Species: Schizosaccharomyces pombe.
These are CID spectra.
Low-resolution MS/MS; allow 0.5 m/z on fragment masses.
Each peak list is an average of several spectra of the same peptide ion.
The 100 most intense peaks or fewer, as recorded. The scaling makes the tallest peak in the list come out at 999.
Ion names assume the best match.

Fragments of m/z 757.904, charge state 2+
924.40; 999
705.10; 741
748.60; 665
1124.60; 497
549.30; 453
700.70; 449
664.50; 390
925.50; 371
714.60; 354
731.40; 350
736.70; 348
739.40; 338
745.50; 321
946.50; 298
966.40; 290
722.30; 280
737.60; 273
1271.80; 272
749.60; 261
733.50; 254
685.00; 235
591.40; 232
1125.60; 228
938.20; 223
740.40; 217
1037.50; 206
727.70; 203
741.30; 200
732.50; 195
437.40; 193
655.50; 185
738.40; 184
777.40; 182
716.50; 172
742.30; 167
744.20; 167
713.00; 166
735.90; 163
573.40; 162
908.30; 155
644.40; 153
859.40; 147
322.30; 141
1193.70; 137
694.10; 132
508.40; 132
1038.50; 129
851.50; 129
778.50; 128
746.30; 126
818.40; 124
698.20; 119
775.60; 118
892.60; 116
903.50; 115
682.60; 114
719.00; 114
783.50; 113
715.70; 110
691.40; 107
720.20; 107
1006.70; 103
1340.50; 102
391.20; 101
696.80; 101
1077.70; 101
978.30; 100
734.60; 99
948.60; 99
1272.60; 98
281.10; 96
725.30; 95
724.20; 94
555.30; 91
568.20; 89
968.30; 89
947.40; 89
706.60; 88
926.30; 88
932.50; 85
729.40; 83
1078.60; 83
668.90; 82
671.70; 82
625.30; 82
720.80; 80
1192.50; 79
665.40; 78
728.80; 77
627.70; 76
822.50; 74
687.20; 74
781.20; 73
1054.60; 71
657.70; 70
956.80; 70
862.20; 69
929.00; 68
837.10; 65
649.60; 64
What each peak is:
  322.30 y2+
  549.30 y4+
  664.50 y5+
  777.40 y6+
  924.40 y7+
  1037.50 y8+
  1124.60 y9+
  1271.80 y10+
  700.70 y11++
  391.20 b3+
  591.40 b5+
  851.50 b7+
  966.40 b8+
  1193.70 b10+
  1340.50 b11+
  573.40 b5-H2O+
  748.60 precursor-H2O++
  665.40 y5+ isotope
  925.50 y7+ isotope
  1038.50 y8+ isotope
  1125.60 y9+ isotope
Ranking: {"DKFSIFLDQVFR": 0.99}
PTMs: none; Backbone bonds with an ion: 10 of 11; From protein: Paired amphipathic helix protein pst2 (pst2, O13919); Residues: 608-619; Organism: Schizosaccharomyces pombe